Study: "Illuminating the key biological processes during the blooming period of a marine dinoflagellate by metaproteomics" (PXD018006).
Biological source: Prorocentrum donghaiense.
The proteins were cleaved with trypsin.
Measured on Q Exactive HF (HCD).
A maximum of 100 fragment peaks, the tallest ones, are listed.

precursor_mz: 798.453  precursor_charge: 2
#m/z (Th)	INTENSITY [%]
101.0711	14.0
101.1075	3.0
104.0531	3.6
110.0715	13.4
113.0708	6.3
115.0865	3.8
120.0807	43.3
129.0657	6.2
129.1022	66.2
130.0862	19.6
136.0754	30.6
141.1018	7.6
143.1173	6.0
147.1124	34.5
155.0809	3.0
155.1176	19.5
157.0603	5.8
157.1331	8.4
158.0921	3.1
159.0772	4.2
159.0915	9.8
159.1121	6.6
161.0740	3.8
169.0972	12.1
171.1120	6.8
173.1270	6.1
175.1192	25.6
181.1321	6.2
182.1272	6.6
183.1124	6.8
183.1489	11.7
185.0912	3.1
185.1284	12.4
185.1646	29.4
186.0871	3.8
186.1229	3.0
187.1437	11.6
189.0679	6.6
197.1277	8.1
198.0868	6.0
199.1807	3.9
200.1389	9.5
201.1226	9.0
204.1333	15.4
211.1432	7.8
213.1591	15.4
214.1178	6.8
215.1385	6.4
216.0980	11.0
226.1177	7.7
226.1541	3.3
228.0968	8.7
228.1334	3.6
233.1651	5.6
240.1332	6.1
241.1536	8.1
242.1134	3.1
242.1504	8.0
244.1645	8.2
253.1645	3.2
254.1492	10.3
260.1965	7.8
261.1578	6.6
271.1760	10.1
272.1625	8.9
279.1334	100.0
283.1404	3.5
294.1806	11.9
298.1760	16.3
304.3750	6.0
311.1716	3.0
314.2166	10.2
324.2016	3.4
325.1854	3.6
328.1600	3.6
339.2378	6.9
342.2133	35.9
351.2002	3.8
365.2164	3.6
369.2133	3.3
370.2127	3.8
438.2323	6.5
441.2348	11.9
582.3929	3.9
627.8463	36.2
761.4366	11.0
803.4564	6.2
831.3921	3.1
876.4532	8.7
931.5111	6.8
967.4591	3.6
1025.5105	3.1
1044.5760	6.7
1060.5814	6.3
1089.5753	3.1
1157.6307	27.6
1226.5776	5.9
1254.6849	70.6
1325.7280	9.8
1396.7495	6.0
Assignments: y1 (175.1192), y6 (761.4366), y7 (876.4532), y9 (1060.5814), y10 (1157.6307), y11 (1254.6849), y11++ (627.8463), y12 (1325.7280), y13 (1396.7495), b2 (200.1389), b3 (271.1760), b4 (342.2133), y1-NH3 (158.0921), b2-H2O (182.1272), b2-NH3 (183.1124), b3-H2O (253.1645), b3-NH3 (254.1492), b4-H2O (324.2016), b4-NH3 (325.1854), a1 (101.1075), a4 (314.2166), int(AAA) (214.1178), int(AAP) (240.1332), int(AAAP) (311.1716), imm Q (101.0711), imm M (104.0531)
Top hit: KAAAPPALDLTMQLR
Probability: 0.99
Modifications: none
Molecular formula: C70H122N20O20S
Explained intensity: 30%
Protein match: Uncharacterized protein (PCOR1329_LOCUS65263, A0ABN9XRI3)
Protein positions: 140-154
Measured neutral mass: 1594.891 Da